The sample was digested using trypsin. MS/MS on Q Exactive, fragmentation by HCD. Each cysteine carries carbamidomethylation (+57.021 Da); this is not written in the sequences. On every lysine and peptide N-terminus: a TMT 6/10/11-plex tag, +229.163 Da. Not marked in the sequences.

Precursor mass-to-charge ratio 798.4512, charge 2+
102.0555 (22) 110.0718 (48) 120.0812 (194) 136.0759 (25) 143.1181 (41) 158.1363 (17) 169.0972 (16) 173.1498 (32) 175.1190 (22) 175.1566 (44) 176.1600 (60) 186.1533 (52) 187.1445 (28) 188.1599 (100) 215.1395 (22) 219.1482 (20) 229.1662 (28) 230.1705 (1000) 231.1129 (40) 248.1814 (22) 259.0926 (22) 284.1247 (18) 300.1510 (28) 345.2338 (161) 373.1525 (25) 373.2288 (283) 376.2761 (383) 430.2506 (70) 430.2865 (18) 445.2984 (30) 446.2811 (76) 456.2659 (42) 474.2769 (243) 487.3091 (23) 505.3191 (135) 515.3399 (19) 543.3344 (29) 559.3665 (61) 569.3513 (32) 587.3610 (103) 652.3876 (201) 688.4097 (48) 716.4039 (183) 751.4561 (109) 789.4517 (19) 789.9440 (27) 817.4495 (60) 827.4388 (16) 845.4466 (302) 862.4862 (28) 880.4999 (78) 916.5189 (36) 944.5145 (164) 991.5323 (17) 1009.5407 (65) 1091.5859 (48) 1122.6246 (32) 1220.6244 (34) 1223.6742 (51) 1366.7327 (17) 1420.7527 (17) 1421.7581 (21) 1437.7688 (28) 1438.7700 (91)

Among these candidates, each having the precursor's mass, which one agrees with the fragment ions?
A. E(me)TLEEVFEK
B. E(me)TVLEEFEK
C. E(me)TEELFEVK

Best fit: A

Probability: 90%
Explained peaks:
* 102.06 = E immonium
* 120.08 = F immonium
* 187.14 = TL-CO internal
* 215.14 = TL internal
* 230.17 = tag ion
* 259.09 = EE internal
* 345.23 = a_1
* 373.23 = b_1
* 376.28 = y_1
* 446.28 = a_2
* 456.27 = b_2-H2O
* 474.28 = b_2
* 487.31 = y_2-H2O
* 505.32 = y_2
* 559.37 = a_3
* 569.35 = b_3-H2O
* 587.36 = b_3
* 652.39 = y_3
* 688.41 = a_4
* 716.40 = b_4
* 751.46 = y_4
* 789.45 = precursor-H2O^2+
* 789.94 = precursor-NH3^2+
* 817.45 = a_5
* 827.44 = b_5-H2O
* 845.45 = b_5
* 862.49 = y_5-H2O
* 880.50 = y_5
* 916.52 = a_6
* 944.51 = b_6
* 991.53 = y_6-H2O
* 1009.54 = y_6
* 1091.59 = b_7
* 1122.62 = y_7
* 1220.62 = b_8
* 1223.67 = y_8